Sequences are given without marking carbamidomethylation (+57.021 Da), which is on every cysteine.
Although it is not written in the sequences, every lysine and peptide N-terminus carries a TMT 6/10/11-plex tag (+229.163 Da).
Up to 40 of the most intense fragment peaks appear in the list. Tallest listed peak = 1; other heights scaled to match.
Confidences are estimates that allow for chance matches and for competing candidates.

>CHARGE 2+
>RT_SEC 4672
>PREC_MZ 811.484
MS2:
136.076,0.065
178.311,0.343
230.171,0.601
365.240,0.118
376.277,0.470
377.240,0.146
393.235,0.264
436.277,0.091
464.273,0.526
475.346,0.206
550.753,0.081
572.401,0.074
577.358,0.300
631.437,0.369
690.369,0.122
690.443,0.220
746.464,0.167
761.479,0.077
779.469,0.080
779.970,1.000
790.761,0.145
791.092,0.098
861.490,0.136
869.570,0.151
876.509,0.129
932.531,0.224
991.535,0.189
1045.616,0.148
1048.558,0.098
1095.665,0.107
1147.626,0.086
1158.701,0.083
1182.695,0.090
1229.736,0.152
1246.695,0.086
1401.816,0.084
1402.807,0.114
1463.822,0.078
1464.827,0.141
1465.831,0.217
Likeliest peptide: YAILADDGVVK, high, 99%
Molecular formula: C69[13C]8H126N14[15N]2O21; Calculated mass: 1620.9493 Da; Explained intensity: 61%; Bond coverage: 10 of 10; Source protein: Peroxiredoxin-2E, chloroplastic (PRXIIE, Q949U7); Position in protein: 202-212; Organism: Arabidopsis thaliana; Measured neutral mass: 1620.953 Da; Residues the ladder does not order: none
Marked peaks: {"immonium Y": 136.08, "cleaved tag": 230.17, "a1": 365.24, "y1": 376.28, "b1": 393.24, "a2": 436.28, "b2": 464.27, "y2": 475.35, "b3": 577.36, "y4": 631.44, "b4": 690.44, "y5": 746.46, "b5": 761.48, "y6": 861.49, "b6": 876.51, "y7": 932.53, "b7": 991.54, "y8": 1045.62, "b8": 1048.56, "b9": 1147.63, "y9": 1158.70, "y10": 1229.74, "b10": 1246.70}

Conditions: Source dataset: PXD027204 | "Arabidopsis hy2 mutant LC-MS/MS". This sample is of Arabidopsis thaliana origin. Experimental condition: strain: Col-4; material: seedlings; genotype: wild type; medium: half-strength Murashige and Skoog, 1% sucrose, agar; fraction: 5. Digestion of the proteins employed trypsin. Spectra were acquired by HCD fragmentation; the instrument was Orbitrap Fusion Lumos.